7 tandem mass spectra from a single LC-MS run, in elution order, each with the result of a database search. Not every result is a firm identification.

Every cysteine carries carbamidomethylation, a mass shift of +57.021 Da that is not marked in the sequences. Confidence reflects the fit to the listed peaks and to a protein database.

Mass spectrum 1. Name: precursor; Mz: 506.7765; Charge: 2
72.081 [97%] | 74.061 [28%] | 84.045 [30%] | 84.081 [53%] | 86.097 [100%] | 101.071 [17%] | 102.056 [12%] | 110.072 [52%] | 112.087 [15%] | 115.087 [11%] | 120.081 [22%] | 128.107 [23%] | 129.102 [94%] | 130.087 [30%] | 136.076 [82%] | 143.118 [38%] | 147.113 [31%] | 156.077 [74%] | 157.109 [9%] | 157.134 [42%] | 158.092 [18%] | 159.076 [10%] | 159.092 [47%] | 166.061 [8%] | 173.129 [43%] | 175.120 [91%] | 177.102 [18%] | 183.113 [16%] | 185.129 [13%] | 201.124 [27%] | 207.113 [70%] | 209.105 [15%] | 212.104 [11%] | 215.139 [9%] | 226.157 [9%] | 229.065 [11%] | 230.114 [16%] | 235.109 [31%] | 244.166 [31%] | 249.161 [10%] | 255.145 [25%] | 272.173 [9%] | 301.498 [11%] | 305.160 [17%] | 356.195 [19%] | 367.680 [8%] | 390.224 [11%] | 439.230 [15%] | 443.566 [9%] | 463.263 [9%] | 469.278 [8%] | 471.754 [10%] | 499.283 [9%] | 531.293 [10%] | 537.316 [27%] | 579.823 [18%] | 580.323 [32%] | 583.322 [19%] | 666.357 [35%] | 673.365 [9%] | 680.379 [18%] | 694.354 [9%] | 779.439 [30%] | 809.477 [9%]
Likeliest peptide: no peptide assigned

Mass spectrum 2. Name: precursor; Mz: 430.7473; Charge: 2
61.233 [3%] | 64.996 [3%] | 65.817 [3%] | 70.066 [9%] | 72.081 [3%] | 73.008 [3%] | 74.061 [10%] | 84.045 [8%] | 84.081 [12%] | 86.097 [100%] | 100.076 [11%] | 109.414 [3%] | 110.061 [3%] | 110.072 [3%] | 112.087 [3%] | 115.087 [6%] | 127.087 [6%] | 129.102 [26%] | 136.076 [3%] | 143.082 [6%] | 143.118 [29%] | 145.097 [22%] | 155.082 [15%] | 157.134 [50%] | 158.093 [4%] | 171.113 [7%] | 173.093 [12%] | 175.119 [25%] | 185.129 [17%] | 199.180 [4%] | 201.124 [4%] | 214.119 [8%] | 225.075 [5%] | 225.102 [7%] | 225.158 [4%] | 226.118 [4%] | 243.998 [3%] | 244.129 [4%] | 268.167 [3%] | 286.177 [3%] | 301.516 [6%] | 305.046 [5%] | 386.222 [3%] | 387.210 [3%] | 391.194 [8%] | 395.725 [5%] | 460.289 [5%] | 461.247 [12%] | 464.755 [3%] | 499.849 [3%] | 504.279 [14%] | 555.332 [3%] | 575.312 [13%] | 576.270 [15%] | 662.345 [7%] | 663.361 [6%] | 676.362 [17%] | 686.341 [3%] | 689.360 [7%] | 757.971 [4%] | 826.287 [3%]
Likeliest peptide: ALTALSER
ID confidence: 85%
Precursor mass error: +4.3 ppm
Protein: Redox-sensing transcriptional repressor Rex (rex, A0ABY6I9N2)
Identified fragments:
y1	175.119
y3	391.194
y4	504.279
y5	575.312
y6	676.362
b2	185.129
b3	286.177
y1-NH3	158.093
y4-NH3^2	244.129
y7-H2O^2	386.222
b3-H2O	268.167
a2	157.134
internal TA-CO	145.097
internal TA-H2O	155.082
internal TA	173.093
internal LS	201.124
Imm-T	74.061
Imm-E-H2O	84.045
Imm-L/I	86.097
Imm-R-NH3	112.087

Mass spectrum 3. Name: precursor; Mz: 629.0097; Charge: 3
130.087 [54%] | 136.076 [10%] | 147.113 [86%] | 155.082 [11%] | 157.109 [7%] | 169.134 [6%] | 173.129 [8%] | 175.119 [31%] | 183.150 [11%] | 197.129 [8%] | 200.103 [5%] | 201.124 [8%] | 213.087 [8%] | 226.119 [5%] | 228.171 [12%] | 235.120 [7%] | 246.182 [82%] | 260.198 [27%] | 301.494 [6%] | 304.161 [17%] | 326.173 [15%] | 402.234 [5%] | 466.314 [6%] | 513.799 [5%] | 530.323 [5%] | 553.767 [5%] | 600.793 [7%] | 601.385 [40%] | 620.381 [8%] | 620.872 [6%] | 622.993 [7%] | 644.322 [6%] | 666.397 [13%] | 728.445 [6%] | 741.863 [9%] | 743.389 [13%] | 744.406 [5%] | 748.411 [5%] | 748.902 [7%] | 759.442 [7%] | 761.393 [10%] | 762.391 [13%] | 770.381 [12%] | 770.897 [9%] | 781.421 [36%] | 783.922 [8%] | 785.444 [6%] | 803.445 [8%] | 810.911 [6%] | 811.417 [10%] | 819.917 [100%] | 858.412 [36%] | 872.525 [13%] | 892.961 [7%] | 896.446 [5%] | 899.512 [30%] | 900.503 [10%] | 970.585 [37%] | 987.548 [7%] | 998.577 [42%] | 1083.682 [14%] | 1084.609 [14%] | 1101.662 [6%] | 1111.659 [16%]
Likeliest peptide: not identified

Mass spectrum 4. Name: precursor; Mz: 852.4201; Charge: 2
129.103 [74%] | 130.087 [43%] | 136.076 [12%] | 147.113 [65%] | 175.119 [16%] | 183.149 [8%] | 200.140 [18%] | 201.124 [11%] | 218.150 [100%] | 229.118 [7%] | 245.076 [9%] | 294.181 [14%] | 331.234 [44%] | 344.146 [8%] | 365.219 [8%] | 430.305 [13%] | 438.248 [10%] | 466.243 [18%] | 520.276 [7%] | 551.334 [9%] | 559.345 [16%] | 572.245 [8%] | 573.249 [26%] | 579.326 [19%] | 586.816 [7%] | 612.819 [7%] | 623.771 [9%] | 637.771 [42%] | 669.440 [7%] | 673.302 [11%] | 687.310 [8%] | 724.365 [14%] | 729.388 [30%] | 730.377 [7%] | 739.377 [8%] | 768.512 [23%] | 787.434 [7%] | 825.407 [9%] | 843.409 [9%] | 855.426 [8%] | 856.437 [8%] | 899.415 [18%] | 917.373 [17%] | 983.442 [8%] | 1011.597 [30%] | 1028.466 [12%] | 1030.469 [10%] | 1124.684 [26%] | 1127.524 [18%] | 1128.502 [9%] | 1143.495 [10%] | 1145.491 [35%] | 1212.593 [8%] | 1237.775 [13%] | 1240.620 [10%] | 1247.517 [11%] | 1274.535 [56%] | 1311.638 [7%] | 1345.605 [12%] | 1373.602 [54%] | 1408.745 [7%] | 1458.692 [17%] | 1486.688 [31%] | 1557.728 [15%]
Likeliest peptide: no confident match

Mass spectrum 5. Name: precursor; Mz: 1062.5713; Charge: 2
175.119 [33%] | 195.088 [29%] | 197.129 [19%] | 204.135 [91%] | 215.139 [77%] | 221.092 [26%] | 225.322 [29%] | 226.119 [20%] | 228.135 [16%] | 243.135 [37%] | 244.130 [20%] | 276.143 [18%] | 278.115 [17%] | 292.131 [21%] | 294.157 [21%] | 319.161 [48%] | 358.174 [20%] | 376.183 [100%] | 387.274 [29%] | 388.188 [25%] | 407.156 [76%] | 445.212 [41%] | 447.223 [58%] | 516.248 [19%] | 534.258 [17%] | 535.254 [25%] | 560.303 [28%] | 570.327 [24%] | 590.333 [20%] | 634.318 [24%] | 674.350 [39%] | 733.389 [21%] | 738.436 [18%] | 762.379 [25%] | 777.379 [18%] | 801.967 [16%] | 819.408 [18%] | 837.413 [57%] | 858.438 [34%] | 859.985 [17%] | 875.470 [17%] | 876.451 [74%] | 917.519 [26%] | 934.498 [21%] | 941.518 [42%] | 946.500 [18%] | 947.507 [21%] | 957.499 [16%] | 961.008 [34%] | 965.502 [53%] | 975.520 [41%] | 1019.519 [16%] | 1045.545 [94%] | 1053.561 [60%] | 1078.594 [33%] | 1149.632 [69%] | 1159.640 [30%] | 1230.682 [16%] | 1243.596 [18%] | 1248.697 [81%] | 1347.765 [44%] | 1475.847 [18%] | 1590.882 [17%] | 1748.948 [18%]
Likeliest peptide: no peptide assigned

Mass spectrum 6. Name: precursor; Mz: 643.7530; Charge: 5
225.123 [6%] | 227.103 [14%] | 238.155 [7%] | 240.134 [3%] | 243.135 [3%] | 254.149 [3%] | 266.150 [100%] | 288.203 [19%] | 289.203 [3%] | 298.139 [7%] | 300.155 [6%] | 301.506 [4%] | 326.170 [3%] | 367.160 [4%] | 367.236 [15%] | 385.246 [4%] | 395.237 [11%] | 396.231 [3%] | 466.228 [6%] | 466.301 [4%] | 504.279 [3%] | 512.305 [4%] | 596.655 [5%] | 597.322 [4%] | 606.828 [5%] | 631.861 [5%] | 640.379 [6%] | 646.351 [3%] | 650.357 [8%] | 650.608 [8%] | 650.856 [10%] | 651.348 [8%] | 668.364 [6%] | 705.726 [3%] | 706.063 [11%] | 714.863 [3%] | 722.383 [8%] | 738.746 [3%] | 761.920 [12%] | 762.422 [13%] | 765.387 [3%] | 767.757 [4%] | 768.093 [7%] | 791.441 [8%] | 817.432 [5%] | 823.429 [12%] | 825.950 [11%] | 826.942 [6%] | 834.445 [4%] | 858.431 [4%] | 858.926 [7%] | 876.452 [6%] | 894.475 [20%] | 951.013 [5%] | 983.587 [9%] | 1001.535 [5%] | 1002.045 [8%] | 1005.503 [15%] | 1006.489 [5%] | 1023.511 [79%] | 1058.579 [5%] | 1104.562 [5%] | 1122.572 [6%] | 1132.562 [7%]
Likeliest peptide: unidentified

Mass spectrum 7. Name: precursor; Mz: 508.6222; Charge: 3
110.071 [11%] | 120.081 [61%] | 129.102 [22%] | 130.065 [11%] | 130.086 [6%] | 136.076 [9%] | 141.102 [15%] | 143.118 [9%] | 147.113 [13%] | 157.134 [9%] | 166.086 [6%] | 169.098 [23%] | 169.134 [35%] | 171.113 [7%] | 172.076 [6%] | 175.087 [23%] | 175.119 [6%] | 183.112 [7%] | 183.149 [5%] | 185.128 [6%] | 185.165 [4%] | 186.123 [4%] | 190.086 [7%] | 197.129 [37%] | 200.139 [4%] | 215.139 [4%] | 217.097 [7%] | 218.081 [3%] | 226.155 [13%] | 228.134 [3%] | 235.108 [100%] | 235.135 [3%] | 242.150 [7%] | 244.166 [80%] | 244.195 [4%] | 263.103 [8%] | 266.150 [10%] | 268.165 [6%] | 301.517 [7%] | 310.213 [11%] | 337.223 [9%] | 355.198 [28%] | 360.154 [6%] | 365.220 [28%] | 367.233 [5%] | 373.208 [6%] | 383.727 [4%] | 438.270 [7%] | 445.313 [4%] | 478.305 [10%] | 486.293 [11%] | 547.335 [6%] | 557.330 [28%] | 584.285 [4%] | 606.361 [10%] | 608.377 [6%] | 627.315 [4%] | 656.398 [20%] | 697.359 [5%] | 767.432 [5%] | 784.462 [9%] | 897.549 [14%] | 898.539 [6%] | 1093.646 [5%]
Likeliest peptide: no peptide assigned

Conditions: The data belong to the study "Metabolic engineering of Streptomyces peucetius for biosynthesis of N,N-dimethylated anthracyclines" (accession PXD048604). Sample source (organism): Streptomyces peucetius subsp. caesius. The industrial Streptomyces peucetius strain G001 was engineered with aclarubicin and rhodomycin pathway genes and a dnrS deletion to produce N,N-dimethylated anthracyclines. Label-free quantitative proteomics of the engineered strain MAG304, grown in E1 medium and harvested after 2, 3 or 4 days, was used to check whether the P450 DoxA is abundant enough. Digestion of the proteins employed trypsin. Fragmentation was carried out by HCD, with Q Exactive HF as the instrument.